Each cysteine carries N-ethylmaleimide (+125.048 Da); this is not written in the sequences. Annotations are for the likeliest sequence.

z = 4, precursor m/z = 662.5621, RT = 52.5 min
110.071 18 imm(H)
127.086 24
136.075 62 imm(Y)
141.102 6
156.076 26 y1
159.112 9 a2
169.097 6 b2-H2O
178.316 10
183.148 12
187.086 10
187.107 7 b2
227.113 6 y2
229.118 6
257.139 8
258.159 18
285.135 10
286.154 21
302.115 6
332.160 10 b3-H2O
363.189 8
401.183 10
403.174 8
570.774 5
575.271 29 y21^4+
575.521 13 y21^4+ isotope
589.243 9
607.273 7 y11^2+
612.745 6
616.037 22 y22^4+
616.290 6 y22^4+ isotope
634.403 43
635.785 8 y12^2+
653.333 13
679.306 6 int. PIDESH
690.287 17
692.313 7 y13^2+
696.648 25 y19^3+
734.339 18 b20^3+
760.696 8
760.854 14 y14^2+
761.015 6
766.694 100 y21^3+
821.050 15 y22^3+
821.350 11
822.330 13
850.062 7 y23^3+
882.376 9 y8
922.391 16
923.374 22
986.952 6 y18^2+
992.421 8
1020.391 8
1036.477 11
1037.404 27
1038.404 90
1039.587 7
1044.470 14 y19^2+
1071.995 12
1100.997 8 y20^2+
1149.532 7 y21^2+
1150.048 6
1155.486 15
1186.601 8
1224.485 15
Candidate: VSYPIDESHVHLGPPHSSNFGYAH 0.99
Mods: none; Molecular formula: C120H167N33O36; Calculated mass: 2646.2251 Da; Backbone bonds with an ion: 14 of 23; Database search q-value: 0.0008; Observed mass: 2646.219 Da; Peptide ends: one end was not made by the enzyme

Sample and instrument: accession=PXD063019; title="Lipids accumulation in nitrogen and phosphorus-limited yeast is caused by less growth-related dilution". Species in the dataset: Yarrowia lipolytica and Rhodotorula toruloides. The sample: strain: IFO0880; material: cells; method: label-free data-dependent acquisition, Orbitrap Fusion Lumos. Protease used: trypsin. Fragmentation technique: HCD.